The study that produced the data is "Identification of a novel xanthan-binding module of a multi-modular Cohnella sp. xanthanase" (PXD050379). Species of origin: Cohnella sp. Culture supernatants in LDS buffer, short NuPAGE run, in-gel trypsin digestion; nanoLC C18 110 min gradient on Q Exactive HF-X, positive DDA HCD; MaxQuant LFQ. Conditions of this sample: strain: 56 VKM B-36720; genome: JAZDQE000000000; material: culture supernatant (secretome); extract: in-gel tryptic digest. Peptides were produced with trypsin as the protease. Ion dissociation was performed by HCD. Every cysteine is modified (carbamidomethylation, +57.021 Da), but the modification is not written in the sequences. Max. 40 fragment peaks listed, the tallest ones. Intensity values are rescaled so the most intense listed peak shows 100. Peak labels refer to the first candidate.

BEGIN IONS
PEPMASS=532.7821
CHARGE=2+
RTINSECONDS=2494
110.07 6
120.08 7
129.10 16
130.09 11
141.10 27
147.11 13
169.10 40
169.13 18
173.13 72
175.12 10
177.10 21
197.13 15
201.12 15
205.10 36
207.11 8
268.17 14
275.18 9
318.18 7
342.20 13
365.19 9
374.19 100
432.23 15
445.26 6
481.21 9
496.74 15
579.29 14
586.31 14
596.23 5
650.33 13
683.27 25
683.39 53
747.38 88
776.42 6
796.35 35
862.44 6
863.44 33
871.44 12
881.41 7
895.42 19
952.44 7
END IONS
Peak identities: 175.12 [y(1) +R], 579.29 [y(5)], 650.33 [y(6) +A], 747.38 [y(7) +P], 374.19 [y(7)++], 205.10 [b(2) +GF], 318.18 [b(3) +I], 683.39 [y(7)-CH4SO], 342.20 [y(7)-CH4SO++], 365.19 [y(7)-H2O++], 177.10 [a(2)], 120.08 [Imm-F]
What it could be: {"GFIPASM[Oxidation]VAR": "confident"}
Elemental formula: C47H77N13O13S; Monoisotopic mass: 1063.5485 Da; Precursor mass error: +1.1 ppm; Share of listed intensity explained: 44%; Bond coverage: 5 of 9; Stretches of unproven order: G1-F2, S6-A9